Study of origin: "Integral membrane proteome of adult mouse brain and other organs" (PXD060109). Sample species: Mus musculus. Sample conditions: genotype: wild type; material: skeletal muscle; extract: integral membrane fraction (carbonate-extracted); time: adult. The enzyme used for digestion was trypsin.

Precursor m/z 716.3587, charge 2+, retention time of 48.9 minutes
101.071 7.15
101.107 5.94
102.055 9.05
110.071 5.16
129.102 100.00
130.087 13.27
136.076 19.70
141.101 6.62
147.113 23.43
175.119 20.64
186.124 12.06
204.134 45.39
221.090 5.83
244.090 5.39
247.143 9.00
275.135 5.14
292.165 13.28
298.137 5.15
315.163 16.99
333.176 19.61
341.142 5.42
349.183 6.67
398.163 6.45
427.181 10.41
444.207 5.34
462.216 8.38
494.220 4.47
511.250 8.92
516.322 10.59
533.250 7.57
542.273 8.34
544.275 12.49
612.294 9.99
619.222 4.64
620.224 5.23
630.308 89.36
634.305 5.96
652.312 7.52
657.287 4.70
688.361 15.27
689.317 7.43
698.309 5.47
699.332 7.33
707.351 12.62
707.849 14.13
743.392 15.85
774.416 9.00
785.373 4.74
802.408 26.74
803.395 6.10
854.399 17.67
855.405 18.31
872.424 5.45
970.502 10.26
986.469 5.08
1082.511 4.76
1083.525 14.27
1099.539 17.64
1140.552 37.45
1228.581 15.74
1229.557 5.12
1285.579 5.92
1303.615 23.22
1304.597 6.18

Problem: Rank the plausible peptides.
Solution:
  KYGPNELPAEEGK (prob. 99%)

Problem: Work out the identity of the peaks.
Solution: 129.102 y1-18, 630.308 y6, 204.134 y2, 1140.552 y11, 802.408 b7, 147.113 y1, 1303.615 y12, 136.076 imm(Y), 333.176 y3, 855.405 y8-17, 1099.539 b10, 315.163 y3-18, 743.392 y7, 1228.581 b11, 1083.525 y10, 707.849 precursor-17(2+), 292.165 b2, 130.087 y1-17, 707.351 precursor-18(2+), 186.124 y2-18, 427.181 internal PAEE, 970.502 b9, 612.294 y6-18, 102.055 imm(E), 774.416 a7, 462.216 y4, 542.273 y10(2+), 533.250 y5, 652.312 y12(2+), 689.317 b6, 349.183 b3, 398.163 internal GPNE, 634.305 b12-18(2+), 101.107 a1, 221.090 internal YG, 872.424 y8, 341.142 internal PNE, 244.090 internal NE, 444.207 y4-18, 298.137 internal PAE, 275.135 b2-17, 986.469 y9, 1082.511 b10-17, 785.373 b7-17

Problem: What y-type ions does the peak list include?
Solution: y1, y2, y3, y4, y5, y6, y7, y8, y9, y10, y11 and y12.

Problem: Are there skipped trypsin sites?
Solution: No cut occurred after K1, so the count is 1.

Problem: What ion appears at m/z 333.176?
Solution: The peak at m/z 333.176 is assigned to y3, which represents the last 3 residues (EGK), charge 1+.